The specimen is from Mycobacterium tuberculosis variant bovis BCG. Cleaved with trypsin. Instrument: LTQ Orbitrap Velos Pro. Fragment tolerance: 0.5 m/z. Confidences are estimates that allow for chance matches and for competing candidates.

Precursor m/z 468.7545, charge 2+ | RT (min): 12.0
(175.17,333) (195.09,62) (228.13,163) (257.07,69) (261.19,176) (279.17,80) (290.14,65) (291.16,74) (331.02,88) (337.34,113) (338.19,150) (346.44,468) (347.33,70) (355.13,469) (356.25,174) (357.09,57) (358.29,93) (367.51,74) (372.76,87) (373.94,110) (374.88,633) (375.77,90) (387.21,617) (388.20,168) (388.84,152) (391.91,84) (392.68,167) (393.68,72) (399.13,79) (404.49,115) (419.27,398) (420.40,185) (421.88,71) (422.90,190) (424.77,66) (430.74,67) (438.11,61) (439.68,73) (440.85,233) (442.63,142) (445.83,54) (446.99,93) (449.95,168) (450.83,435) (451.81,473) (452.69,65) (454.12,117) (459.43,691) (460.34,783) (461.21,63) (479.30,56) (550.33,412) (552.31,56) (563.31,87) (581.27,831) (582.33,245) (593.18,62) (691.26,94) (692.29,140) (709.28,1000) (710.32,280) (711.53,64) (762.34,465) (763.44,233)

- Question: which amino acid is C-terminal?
  Arginine, symbol R.

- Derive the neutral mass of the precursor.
  935.494 Da, calculated as (m/z − 1.00728) × 2.

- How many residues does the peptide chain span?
  Number of residues: 7.

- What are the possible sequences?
  VKQH(cam)PDR
Assignment confidence: very likely, 90%
Also possible: nothing close

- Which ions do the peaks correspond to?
  175.17 (y1), 228.13 (b2), 290.14 (y2), 291.16 (y4++), 338.19 (b3-H2O), 355.13 (y5++), 356.25 (b3), 357.09 (b3 isotope), 387.21 (y3), 388.20 (y3 isotope), 419.27 (y6++), 459.43 (precursor-H2O++), 550.33 (b4), 563.31 (y4-H2O), 581.27 (y4), 582.33 (y4 isotope), 692.29 (y5-NH3), 709.28 (y5), 710.32 (y5 isotope), 762.34 (b6), 763.44 (b6 isotope)

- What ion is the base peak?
  Assignment for m/z 709.28: y5, i.e. the last 5 residues (QHPDR), charge 1+.

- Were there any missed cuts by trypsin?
  After K2; 1 in total.